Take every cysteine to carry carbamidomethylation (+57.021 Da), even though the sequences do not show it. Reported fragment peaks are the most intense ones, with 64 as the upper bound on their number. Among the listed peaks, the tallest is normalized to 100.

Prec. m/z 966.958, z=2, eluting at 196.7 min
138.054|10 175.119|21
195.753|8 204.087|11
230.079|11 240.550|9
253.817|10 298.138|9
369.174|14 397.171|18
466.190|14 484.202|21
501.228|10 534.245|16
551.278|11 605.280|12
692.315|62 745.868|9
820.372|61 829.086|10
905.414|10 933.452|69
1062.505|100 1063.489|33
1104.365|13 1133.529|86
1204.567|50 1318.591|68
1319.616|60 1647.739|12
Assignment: EGIDSLNAAELQSACQAR, 0.99
Mods: only the fixed ones; Backbone bonds with an ion: 10 of 17; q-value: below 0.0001; Measured neutral mass: 1931.901 Da; Residues whose order the peaks leave open: E1-L6, C15-A17
Explained peaks: 175.119: y1 | 534.245: y4 | 605.280: y5 | 692.315: y6 | 820.372: y7 | 933.452: y8 | 1062.505: y9 | 1133.529: y10 | 1204.567: y11 | 1318.591: y12 | 397.171: b4-18 | 484.202: b5-18

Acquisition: Organism(s): Trichoplax sp. H2. Recorded for this sample: material: whole animals. The digestion used trypsin. Peptides were fragmented with HCD and the spectra were recorded on Q Exactive.